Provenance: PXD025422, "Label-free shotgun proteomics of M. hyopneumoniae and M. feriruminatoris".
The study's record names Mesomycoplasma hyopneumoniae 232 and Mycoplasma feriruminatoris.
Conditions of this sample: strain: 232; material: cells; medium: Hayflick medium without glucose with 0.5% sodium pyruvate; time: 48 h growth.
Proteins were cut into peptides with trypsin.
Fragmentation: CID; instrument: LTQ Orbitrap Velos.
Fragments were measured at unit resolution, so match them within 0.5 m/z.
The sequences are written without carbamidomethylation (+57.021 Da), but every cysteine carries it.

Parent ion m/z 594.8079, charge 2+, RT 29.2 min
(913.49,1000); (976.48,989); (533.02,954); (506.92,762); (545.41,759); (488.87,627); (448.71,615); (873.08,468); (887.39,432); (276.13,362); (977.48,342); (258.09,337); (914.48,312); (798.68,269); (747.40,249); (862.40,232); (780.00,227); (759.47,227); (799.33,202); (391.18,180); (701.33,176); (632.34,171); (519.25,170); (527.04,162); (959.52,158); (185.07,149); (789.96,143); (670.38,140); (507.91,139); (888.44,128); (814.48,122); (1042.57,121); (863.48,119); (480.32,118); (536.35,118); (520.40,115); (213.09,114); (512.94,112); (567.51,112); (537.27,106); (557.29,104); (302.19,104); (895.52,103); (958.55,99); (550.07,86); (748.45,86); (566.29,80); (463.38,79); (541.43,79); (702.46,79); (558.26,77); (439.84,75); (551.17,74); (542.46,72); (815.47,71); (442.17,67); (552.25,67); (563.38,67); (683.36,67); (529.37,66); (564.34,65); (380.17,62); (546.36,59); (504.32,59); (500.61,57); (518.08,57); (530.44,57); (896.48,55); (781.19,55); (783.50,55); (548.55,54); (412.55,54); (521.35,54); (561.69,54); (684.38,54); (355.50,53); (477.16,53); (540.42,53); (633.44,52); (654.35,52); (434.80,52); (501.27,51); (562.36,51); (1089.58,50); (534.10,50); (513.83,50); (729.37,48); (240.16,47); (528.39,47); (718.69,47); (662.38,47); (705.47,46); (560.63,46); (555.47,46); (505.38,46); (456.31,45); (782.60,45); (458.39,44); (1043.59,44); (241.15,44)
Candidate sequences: {"VLNDDIKDEK": "99%"}
Monoisotopic mass: 1187.6034 Da
Mass error: -1.8 ppm
Taxon: Mesomycoplasma hyopneumoniae
Precursor neutral mass: 1187.601 Da
Order not fixed by the main ion series: none
Identified fragments: y2 (276.13) | y3 (391.18) | y4 (519.25) | y5 (632.34) | y6 (747.40) | y7 (862.40) | y8 (976.48) | y8++ (488.87) | y9 (1089.58) | y9++ (545.41) | b2 (213.09) | b4 (442.17) | b5 (557.29) | b6 (670.38) | b8 (913.49) | b9 (1042.57) | y4-H2O (501.27) | y6-H2O (729.37) | b8-H2O (895.52) | a2 (185.07) | y5 isotope (633.44) | y6 isotope (748.45) | y7 isotope (863.48) | b8 isotope (914.48) | y8 isotope (977.48) | b9 isotope (1043.59)